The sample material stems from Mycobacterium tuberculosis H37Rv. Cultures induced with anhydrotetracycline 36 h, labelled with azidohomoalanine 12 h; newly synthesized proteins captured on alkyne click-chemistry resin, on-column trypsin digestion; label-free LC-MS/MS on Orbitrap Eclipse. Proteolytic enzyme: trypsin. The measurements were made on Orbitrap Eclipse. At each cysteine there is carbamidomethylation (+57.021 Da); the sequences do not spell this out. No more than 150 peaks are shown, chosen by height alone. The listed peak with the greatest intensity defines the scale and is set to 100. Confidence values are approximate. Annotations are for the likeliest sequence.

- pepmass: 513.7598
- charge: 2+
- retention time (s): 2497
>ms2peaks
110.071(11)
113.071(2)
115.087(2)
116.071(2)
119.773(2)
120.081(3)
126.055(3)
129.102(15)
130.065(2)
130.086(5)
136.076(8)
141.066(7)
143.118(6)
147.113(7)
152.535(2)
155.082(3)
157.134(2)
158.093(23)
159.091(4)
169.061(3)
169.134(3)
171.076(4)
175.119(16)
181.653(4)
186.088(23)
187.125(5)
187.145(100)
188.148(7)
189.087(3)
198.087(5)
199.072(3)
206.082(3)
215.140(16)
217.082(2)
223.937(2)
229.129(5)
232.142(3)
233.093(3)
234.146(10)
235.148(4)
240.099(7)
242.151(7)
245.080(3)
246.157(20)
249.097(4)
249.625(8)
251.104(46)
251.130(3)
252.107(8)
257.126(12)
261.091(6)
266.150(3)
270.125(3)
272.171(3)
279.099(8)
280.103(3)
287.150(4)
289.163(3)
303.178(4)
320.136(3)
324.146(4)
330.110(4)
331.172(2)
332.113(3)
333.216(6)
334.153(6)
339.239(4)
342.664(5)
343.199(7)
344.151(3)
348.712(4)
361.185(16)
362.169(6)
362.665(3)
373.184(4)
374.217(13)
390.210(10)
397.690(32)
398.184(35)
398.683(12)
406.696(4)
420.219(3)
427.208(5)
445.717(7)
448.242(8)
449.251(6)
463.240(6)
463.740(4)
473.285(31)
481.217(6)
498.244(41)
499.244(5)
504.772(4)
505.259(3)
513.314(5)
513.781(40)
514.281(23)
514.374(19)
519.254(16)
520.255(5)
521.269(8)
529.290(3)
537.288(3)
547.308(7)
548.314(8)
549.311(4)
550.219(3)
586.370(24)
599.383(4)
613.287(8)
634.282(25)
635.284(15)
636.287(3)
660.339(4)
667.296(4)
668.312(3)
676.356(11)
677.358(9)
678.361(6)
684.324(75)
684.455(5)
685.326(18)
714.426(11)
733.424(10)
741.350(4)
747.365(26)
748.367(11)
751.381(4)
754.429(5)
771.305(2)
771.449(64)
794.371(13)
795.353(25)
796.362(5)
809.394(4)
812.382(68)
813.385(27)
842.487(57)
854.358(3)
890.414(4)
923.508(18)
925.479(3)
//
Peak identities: y2+ at 246.157, y3+ at 361.185, y4+ at 498.244, y4++ at 249.625, y5+ at 684.324, y5++ at 342.664, y6+ at 812.382, y6++ at 406.696, y7++ at 463.240, b2+ at 215.140, b3+ at 343.199, y2-NH3+ at 229.129, y4-NH3+ at 481.217, y5-NH3+ at 667.296, y5-NH3++ at 334.153, y6-H2O+ at 794.371, y6-NH3+ at 795.353, y6-H2O++ at 397.690, y6-NH3++ at 398.184, a2+ at 187.145, internal LQ at 242.151, internal WH at 324.146, imm. H at 110.071, imm. W at 159.091, a2+ isotope at 188.148, y6-NH3++ isotope at 398.683, y7++ isotope at 463.740, y4+ isotope at 499.244, y5+ isotope at 685.326, y6-NH3+ isotope at 796.362, y6+ isotope at 813.385
Peptide: TLQWHDRA
Match probability: 99%
Also possible: none
Mods: none
Elemental formula: C45H67N15O13
Precursor error: +0.7 ppm
Intensity explained: 39%
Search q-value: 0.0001
Protein's organism: Mycobacterium tuberculosis
Measured neutral mass: 1025.505 Da
Order not shown by the fragments: R7-A8
Probably co-isolated: NAAGQIVAAGR/2 at m/z 514.29, with y1+ at 175.119, b2+ at 186.088, y2+ at 232.142, b3+ at 257.126, y3+ at 303.178, y4+ at 374.217, y5+ at 473.285, y6+ at 586.370, y7+ at 714.426, y8+ at 771.449, y9+ at 842.487